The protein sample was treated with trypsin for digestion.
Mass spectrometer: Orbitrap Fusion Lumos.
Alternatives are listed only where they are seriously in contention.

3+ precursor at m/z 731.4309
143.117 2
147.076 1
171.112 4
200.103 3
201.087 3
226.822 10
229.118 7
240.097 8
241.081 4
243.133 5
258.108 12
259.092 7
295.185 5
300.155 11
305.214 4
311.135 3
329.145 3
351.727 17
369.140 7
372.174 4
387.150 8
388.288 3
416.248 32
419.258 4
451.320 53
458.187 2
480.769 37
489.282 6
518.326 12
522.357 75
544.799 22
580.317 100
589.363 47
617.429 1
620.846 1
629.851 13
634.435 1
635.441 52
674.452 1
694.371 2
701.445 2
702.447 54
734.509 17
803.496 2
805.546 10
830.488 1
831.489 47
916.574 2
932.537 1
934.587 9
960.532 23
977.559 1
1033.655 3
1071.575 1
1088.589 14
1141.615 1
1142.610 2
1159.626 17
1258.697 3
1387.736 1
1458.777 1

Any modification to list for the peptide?
Yes, it is modified: a TMTpro tag on the N-terminus and a TMTpro tag on K15.

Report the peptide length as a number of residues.
The peptide has 15 residues.

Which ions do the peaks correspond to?
451.32 y1
522.36 y2
635.44 y3
734.51 y4
805.55 y5
934.59 y6
1033.66 y7
419.26 b1
518.33 b2
589.36 b3
702.45 b4
831.49 b5
960.53 b6
1088.59 b7
1159.63 b8
1258.70 b9
1387.74 b10
1458.78 b11
617.43 y3-H2O
916.57 y6-H2O
1141.62 b8-H2O
1142.61 b8-NH3
674.45 a4
803.50 a5
932.54 a6
143.12 internal VA-CO
171.11 internal VA
200.10 internal QA
201.09 internal EA
229.12 internal VE
240.10 internal EQ-H2O
241.08 internal EE-H2O
243.13 internal LE
258.11 internal EQ
259.09 internal EE
300.16 internal AVE
311.14 internal EQA-H2O
329.15 internal EQA
369.14 internal EEQ-H2O
372.17 internal LEE
387.15 internal EEQ
458.19 internal EEQA
305.21 whole tag

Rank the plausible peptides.
[TMTpro]-NVALEEQAVEAVLAK[TMTpro] - 99%

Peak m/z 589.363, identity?
Peak m/z 589.363 -> b3: the first 3 residues (NVA), charge 1+.

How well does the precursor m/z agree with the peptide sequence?
Calculation gives m/z 731.4309, hence an error of 0.0 ppm.

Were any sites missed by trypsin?
Zero missed sites.